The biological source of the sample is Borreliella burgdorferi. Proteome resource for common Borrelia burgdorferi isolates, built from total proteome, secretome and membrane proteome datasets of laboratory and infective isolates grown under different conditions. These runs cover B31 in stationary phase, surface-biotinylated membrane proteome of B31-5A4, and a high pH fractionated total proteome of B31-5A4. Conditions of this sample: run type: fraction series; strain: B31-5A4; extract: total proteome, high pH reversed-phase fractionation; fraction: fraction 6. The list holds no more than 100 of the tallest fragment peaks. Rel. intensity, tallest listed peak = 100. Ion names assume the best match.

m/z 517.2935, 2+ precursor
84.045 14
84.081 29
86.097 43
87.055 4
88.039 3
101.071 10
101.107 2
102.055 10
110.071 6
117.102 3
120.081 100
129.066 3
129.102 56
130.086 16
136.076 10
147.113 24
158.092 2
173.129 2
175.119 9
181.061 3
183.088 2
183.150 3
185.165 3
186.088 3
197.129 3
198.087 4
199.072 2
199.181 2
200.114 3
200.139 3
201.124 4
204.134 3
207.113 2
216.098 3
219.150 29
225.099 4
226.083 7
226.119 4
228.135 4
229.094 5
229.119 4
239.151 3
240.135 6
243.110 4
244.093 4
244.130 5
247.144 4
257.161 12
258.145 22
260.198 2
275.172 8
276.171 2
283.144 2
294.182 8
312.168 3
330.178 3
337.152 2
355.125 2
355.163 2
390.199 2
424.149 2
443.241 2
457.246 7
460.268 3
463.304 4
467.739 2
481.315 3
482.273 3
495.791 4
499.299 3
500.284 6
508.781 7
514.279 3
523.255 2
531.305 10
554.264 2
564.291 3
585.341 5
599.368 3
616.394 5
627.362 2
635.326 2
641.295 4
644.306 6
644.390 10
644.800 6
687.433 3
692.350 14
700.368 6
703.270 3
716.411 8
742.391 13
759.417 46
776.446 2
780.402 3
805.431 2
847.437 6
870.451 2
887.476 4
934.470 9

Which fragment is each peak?
| m/z | ion |
|---|---|
| 147.11 | y1 |
| 275.17 | y2 |
| 390.20 | y3 |
| 460.27 | y7(2+) |
| 531.31 | b4 |
| 644.39 | b5 |
| 759.42 | b6 |
| 887.48 | b7 |
| 129.10 | y1-H2O |
| 130.09 | y1-NH3 |
| 257.16 | y2-H2O |
| 258.15 | y2-NH3 |
| 514.28 | b4-NH3 |
| 627.36 | b5-NH3 |
| 742.39 | b6-NH3 |
| 870.45 | b7-NH3 |
| 87.06 | a1 |
| 616.39 | a5 |
| 508.78 | precursor-NH3(2+) |
| 201.12 | int. LN(+0.98)-CO |
| 216.10 | int. N(+0.98)Q-CO |
| 229.12 | int. LN(+0.98) |
| 244.09 | int. N(+0.98)Q |
| 84.05 | imm(Q-NH3) |
| 84.08 | imm(K-NH3) |
| 86.10 | imm(L/I) |
| 101.07 | imm(Q) |
| 101.11 | imm(K) |
| 120.08 | imm(F) |
| 276.17 | y2 13C |

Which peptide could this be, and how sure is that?
  NRLFLN(+0.98)QK | 98%

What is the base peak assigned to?
The peak at m/z 120.081 is assigned to imm(F), which represents the immonium ion of phenylalanine.